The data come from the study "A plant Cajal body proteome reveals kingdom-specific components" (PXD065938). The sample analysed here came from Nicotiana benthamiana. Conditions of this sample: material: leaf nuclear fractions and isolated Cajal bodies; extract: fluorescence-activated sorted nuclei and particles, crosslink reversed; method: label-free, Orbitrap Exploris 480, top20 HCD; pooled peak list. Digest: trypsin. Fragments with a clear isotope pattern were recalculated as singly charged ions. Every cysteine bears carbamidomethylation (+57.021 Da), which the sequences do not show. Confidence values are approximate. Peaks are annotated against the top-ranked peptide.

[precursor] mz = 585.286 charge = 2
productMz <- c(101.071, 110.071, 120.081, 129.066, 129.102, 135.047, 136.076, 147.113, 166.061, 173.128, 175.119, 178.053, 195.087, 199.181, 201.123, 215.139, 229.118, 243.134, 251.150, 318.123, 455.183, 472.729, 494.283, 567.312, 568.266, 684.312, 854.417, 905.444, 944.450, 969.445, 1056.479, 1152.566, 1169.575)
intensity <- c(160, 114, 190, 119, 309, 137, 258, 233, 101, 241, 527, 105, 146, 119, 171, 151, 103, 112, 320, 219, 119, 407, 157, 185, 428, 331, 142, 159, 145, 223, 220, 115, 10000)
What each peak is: {"175.119": "y1", "684.312": "y5", "854.417": "y7", "969.445": "y8", "1056.479": "y9", "201.123": "b2", "905.444": "y8-CH4SO", "173.128": "a2", "101.071": "immonium Q", "120.081": "immonium F"}
Leading candidate: LSDGLSM(+15.99)FQR 0.90
Calculated mass: 1168.5547 Da
Intensity explained: 14%
From protein: FRIGIDA-like protein (LOC104247568, A0A1U7YSY6)
Location: 43-52
Order taken from the database: G4-L5, S6-Q9